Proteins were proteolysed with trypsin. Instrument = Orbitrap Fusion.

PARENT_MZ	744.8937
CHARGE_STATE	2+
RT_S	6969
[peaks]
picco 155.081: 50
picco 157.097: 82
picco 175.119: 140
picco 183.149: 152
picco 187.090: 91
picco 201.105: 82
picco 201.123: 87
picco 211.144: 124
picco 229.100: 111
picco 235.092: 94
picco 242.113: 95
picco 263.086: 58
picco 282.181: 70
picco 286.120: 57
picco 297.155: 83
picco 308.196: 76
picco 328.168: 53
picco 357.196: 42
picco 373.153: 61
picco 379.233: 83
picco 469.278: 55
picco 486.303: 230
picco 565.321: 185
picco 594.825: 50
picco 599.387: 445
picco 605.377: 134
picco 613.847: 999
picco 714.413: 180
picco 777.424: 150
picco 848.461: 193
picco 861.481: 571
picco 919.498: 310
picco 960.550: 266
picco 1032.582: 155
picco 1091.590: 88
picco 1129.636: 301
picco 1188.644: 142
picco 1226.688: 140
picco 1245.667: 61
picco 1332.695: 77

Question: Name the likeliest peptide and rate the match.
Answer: {"GVSGPMVFDLPLTR": 0.99}

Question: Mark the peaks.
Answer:
157.097  b2
175.119  y1
242.113  int(SGP)
286.120  int(GPM)
328.168  int(PMV)
373.153  int(SGPM)
469.278  y4-NH3
486.303  y4
594.825  y10 2+
599.387  y5
714.413  y6
861.481  y7
960.550  y8
1091.590  y9
1188.644  y10
1245.667  y11
1332.695  y12

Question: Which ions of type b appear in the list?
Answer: b2.

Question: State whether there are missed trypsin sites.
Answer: No missed sites.

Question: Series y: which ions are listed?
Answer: y1, y4, y5, y6, y7, y8, y9, y10, y11 and y12.